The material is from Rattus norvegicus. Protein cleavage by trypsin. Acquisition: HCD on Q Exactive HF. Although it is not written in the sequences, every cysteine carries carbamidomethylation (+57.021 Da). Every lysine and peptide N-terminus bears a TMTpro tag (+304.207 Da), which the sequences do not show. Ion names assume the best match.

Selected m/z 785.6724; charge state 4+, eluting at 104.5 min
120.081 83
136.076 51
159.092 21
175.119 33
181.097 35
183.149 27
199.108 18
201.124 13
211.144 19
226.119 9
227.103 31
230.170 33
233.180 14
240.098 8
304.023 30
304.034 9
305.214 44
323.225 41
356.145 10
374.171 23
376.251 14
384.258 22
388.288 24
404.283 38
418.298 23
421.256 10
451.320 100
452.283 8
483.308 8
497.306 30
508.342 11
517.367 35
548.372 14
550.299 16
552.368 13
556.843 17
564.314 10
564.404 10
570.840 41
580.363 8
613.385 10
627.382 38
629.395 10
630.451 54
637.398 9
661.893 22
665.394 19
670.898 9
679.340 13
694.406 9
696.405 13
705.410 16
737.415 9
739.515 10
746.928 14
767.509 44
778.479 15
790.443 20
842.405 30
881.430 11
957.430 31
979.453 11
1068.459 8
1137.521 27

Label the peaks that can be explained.
175.119 y1, 421.256 y3, 550.299 y4, 679.340 y5, 842.405 y6, 957.430 y7, 404.283 b1, 517.367 b2, 630.451 b3, 767.509 b4, 384.258 b4^2, 497.306 b6^2, 570.840 b7^2, 627.382 b8^2, 670.898 b9^2, 1137.521 y9-64, 661.893 b9-18^2, 705.410 b10-18^2, 739.515 a4, 183.149 int PL-28, 199.108 int PE-28, 201.124 int LS, 211.144 int PL, 227.103 int PE, 374.171 int PEF, 120.081 imm(F), 136.076 imm(Y), 305.214 intact tag

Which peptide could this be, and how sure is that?
VILHPEFLSSTSPLLPM[Oxidation]DYEEFVR
Confidence: 90%